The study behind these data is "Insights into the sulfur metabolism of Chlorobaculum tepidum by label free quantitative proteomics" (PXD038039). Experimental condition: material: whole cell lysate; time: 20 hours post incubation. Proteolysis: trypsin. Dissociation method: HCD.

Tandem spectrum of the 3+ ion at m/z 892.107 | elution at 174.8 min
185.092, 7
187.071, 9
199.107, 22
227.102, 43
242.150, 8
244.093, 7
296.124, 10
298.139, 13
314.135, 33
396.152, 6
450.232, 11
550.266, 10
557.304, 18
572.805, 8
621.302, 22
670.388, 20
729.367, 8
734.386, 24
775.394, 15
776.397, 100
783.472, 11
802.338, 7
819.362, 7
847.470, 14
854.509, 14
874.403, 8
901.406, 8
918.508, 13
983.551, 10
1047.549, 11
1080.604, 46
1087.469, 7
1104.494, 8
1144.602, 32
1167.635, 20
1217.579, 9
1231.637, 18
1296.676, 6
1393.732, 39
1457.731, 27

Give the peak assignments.
b2: 242.150
internal PES-H2O: 296.124
internal PEA: 298.139
internal PES: 314.135
y4: 550.266
y5-CH4SO: 557.304
y10^2: 572.805
y5: 621.302
y6-CH4SO: 670.388
y13^2: 729.367
y6: 734.386
y7-CH4SO: 783.472
b7-NH3: 802.338
b7: 819.362
y7: 847.470
y8-CH4SO: 854.509
b8-NH3: 901.406
y8: 918.508
y9-CH4SO: 983.551
y9: 1047.549
y10-CH4SO: 1080.604
b10-NH3: 1087.469
b10: 1104.494
y10: 1144.602
y11-CH4SO: 1167.635
b11: 1217.579
y11: 1231.637
y12-CH4SO: 1296.676
y13-CH4SO: 1393.732
y13: 1457.731

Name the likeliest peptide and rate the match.
LQNEGYNVGELPESPEALLAM(+15.99)LDR
Conf.: confident
Next best: none

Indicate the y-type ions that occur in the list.
y4, y5, y6, y7, y8, y9, y10, y11 and y13.

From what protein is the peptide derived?
magnesium chelatase (CT1955, H2VFJ5), residues 468 to 491.

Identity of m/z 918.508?
That peak, m/z 918.508, is y8: the last 8 residues (ALLAMLDR), charge 1+.

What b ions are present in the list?
b2, b7, b10 and b11.